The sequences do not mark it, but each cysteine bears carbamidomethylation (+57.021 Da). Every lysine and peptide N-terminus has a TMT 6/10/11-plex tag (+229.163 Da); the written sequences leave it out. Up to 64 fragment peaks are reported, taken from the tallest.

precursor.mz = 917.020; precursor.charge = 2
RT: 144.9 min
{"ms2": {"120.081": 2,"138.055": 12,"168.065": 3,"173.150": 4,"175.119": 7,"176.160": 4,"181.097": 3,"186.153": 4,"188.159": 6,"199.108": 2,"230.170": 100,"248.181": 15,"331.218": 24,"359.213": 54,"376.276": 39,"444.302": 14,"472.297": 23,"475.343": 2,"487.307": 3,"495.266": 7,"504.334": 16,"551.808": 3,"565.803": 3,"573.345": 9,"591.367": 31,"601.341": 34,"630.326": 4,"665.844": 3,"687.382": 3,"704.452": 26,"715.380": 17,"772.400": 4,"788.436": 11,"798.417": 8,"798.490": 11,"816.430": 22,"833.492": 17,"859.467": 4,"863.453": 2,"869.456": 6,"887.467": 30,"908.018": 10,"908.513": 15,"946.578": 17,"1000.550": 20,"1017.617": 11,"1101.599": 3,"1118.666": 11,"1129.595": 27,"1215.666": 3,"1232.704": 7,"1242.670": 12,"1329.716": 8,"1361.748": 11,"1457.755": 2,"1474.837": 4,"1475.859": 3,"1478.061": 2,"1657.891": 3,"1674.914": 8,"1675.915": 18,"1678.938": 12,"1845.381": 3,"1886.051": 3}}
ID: ELENTALELSQK - high
Elemental formula: C74[13C]8H139N17[15N]2O27 | Monoisotopic mass: 1832.0297 Da | From protein: Golgin subfamily A member 4 (GOLGA4, Q13439) | Neutral mass: 1832.025 Da | Residues whose order the peaks leave open: none
Annotated peaks:
ion	m/z
intact tag	230.170
a1	331.218
b1	359.213
y1	376.276
a2	444.302
b2	472.297
y2-NH3	487.307
y2	504.334
a3	573.345
y3	591.367
b3	601.341
y4	704.452
b4	715.380
a5	788.436
b5-H2O	798.417
b5	816.430
y5	833.492
a6	859.467
b6-H2O	869.456
b6	887.467
prec-H2O++	908.018
prec-NH3++	908.513
y6	946.578
b7	1000.550
y7	1017.617
a8	1101.599
y8	1118.666
b8	1129.595
y9	1232.704
b9	1242.670
b10	1329.716
y10	1361.748
b11	1457.755
y11	1474.837

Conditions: Derived from Homo sapiens. Experimental condition: material: lung tissue; clinical group: never-smoker lung adenocarcinoma without EGFR or ALK alteration; extract: tryptic peptides, high-pH reversed-phase fraction, global proteome; fraction: 6. The peptides result from digestion with trypsin. The peptide ions were fragmented by HCD; the mass spectrometer was Q Exactive.